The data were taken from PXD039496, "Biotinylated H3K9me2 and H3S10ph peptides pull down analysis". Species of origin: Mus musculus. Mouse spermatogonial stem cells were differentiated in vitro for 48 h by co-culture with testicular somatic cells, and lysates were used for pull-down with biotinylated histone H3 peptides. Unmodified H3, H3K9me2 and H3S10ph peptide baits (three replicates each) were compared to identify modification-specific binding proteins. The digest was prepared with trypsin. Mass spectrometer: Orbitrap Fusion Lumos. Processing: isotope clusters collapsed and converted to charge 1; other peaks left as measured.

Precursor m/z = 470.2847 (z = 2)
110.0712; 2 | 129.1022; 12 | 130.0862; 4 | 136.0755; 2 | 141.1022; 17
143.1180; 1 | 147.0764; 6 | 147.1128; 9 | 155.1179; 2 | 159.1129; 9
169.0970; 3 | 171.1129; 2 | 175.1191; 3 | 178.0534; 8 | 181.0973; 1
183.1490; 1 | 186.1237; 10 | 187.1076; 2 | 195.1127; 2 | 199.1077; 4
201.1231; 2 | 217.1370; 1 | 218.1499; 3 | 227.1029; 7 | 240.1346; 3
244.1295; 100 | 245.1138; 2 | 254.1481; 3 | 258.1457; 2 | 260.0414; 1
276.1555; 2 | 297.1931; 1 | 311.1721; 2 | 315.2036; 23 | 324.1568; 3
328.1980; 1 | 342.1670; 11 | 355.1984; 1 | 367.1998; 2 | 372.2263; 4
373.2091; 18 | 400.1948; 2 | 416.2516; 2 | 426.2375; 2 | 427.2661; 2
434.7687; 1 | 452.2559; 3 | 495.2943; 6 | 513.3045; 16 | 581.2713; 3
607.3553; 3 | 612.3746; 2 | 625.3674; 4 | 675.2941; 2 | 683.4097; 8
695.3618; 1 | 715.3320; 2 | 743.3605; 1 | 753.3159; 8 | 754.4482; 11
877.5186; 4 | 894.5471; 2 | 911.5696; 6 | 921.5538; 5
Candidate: (+57.02)-KAAVPTPAK, 85%
Mods: carbamidomethylation on the N-terminus | Elemental formula: C42H74N12O12 | Theoretical neutral mass: 938.5549 Da | Mass error: -0.1 ppm | Cleavages seen: 8 of 8 | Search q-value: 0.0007 | Source protein: Nucleolin (Ncl, P09405) | Location: 71-79 | Organism: Mus musculus
Annotated peaks: y3 = 315.2036, y5 = 513.3045, y1-H2O = 129.1022, y8 = 754.4482, b1 = 186.1237, y1 = 147.1128, y7 = 683.4097, y5-H2O = 495.2943, b6 = 625.3674, y1-NH3 = 130.0862, y2 = 218.1499, b5-NH3^2 = 254.1481, b2-NH3 = 240.1346, b6-H2O = 607.3553, y6 = 612.3746, b4 = 427.2661, PTPA internal = 367.1998, y4 = 416.2516, y2-NH3 = 201.1231, b3-NH3 = 311.1721, y3-H2O = 297.1931, b3 = 328.1980